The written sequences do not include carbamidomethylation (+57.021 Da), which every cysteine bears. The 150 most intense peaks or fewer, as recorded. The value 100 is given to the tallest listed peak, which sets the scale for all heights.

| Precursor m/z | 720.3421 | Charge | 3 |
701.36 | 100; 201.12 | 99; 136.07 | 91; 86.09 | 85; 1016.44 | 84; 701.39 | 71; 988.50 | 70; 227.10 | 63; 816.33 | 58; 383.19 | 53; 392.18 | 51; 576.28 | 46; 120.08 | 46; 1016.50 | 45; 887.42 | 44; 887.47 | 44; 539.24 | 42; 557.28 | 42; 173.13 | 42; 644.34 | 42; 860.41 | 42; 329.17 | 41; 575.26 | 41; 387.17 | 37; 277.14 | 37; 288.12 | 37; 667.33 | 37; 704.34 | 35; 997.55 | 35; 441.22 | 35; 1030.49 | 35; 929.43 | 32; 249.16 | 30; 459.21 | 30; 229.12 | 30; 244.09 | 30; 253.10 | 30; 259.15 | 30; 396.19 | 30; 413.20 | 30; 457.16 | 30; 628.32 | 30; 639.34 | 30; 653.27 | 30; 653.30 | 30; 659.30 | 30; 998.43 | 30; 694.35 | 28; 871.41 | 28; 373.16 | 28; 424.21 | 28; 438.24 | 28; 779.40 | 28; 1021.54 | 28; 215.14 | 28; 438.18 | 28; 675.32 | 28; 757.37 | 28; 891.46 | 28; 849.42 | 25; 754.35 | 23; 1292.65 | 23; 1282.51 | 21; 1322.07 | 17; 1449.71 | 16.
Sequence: YLDLFTNYISLYNTCMK
Match probability: 99%
Mods: only the fixed ones | Chemical formula: C99H147N21O29S2 | Error: -3.3 ppm | Bonds covered: 9 of 16 | Observed mass: 2158.004 Da
Identified fragments: {"438.18": "y_3", "539.24": "y_4", "653.27": "y_5", "816.33": "y_6", "929.43": "y_7", "1016.44": "y_8", "754.35": "y_12++", "392.18": "b_3", "1030.49": "b_8", "998.43": "y_8-H2O", "849.42": "b_7-H2O", "249.16": "a_2", "86.09": "L/I immonium", "120.08": "F immonium"}

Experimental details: The origin of the sample is Homo sapiens. Tryptic digest of 4 µg cell lysate injected directly on a 2 m, 100 µm i.d. monolithic silica C18 capillary column; 8 h gradient at 500 nL/min; TripleTOF 5600; UniProt search, 1% FDR. Proteins were digested with trypsin. Acquisition was done on TripleTOF 5600.